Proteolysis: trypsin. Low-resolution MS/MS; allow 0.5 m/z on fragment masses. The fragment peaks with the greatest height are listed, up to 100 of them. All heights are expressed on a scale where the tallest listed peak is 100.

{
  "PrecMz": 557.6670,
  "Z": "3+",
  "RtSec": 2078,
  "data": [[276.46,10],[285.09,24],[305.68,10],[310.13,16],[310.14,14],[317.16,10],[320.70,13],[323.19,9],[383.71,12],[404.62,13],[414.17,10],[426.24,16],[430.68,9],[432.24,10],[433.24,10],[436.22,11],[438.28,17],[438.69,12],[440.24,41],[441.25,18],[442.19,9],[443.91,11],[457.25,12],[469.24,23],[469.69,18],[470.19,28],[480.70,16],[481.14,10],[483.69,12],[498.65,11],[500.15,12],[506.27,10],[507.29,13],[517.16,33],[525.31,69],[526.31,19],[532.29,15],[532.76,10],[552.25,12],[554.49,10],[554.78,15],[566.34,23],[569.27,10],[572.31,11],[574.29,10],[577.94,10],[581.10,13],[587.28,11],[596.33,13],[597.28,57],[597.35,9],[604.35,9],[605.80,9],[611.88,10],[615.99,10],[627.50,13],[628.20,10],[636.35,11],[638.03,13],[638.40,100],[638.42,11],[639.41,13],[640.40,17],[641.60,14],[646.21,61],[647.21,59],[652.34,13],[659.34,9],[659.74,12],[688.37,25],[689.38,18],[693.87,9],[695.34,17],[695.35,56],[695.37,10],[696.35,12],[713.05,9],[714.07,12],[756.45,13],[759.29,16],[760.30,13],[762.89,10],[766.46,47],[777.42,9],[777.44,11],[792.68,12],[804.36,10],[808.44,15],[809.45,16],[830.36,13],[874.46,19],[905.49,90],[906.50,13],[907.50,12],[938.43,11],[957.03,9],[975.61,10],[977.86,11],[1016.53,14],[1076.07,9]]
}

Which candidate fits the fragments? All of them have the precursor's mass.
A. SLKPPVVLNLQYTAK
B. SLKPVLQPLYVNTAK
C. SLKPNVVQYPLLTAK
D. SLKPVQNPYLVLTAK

B fits best. Tally of matched b and y ions: 5 for A, 16 for B, 7 for C and 9 for D.

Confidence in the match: secure
Interpreted peaks:
m/z 383.71: b7++
m/z 426.24: b4
m/z 432.24: b8++
m/z 433.24: y4
m/z 507.29: b5-H2O
m/z 517.16: y9++
m/z 525.31: b5
m/z 526.31: b5 M+1
m/z 532.29: y5
m/z 638.40: b6
m/z 695.35: y6
m/z 762.89: b14++
m/z 766.46: b7
m/z 792.68: y14++
m/z 808.44: y7
m/z 905.49: y8
m/z 906.50: y8 M+1